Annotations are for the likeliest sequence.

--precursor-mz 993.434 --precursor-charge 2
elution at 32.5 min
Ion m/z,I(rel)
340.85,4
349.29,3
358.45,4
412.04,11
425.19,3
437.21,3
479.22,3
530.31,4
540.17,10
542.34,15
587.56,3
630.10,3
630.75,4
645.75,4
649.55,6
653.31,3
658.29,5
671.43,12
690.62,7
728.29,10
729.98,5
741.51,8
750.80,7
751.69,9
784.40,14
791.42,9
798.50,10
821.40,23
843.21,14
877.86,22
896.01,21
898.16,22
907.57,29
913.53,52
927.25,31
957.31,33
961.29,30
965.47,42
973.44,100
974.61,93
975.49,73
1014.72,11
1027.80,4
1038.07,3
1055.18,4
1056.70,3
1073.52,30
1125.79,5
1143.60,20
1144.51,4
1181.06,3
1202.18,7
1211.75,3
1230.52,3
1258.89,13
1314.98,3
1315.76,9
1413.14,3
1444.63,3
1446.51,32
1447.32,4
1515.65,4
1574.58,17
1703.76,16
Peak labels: 358.45 [b1], 412.04 [y3], 540.17 [y4], 542.34 [b3], 630.10 [y6-98], 671.43 [b4], 728.29 [y6], 784.40 [b5], 843.21 [y7], 913.53 [b6], 1014.72 [b7], 1073.52 [y9], 1143.60 [b8], 1144.51 [b8 M+1], 1315.76 [b10], 1444.63 [y12], 1446.51 [b11], 1447.32 [b11 M+1], 1515.65 [y13], 1574.58 [b12], 1703.76 [b13]
Call: (tmt)-QLAELETEDGMQES(ph)P
Chance of being right: 0.99
Other contenders: -
Explained intensity: 31%; Bonds covered: 13 of 14; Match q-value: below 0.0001; Protein's organism: Homo sapiens; Order taken from the database: S14-P15

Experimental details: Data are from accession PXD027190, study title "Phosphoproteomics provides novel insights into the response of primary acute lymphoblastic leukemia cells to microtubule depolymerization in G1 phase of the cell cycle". Sample species: Homo sapiens. Experimental condition: strain: ALL-5 primary acute lymphoblastic leukemia cells; material: cells (G1 phase, elutriated); health: acute lymphoblastic leukemia; medium: Iscove's Modified Dulbecco's Medium with supplements; extract: phosphopeptide enriched (TiO2 and Fe-NTA). The peptides come from proteins digested with trypsin. Mass spectrometer used: Orbitrap Fusion Lumos. Fragments were measured at unit resolution, so match them within 0.5 m/z.